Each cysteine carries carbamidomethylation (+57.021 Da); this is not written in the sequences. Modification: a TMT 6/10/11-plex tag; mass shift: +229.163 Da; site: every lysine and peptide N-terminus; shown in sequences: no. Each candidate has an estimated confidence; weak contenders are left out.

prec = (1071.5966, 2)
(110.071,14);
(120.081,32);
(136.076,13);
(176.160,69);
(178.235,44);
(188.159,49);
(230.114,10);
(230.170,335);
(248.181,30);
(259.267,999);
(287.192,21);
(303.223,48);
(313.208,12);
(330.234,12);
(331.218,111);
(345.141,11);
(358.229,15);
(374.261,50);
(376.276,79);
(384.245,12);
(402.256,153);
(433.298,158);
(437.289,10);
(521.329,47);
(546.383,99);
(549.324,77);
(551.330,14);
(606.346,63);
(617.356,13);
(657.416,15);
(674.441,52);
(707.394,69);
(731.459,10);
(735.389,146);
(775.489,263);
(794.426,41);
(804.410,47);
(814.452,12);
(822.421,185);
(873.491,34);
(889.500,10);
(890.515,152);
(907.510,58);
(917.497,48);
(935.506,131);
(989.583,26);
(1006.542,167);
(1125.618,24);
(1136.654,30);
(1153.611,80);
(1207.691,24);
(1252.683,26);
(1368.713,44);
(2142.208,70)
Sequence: TAFGESLAFVN(+0.98)TQLGK
Est. probability: 0.99
Alternative assignments: nothing close
Chemical formula: C92[13C]8H158N20[15N]2O29
Error: +0.6 ppm
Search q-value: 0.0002
Observed mass: 2141.179 Da
Order taken from the database: none
Interpreted peaks:
120.081 imm(F)
230.114 TQ internal
230.170 cleaved tag
303.223 a1
331.218 b1
345.141 N(+0.98)TQ internal
374.261 a2
376.276 y1
384.245 b2-H2O
402.256 b2
433.298 y2
521.329 a3
546.383 y3
549.324 b3
606.346 b4
657.416 y4-NH3
674.441 y4
707.394 a5
735.389 b5
775.489 y5
794.426 a6
804.410 b6-H2O
822.421 b6
873.491 y6-NH3
890.515 y6
907.510 a7
917.497 b7-H2O
935.506 b7
989.583 y7
1006.542 b8
1125.618 a9
1136.654 y8
1153.611 b9
1207.691 y9
1252.683 b10

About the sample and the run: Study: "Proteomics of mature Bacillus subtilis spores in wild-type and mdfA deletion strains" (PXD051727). The specimen is from Bacillus subtilis PY79. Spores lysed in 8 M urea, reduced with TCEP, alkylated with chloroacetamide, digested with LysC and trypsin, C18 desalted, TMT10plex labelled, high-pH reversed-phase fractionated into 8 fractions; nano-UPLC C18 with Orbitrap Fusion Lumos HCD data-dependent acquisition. The sample: strain: PY79; material: mature spores; extract: high pH reversed-phase peptide fraction; fraction: 5. Cleavage enzyme: trypsin.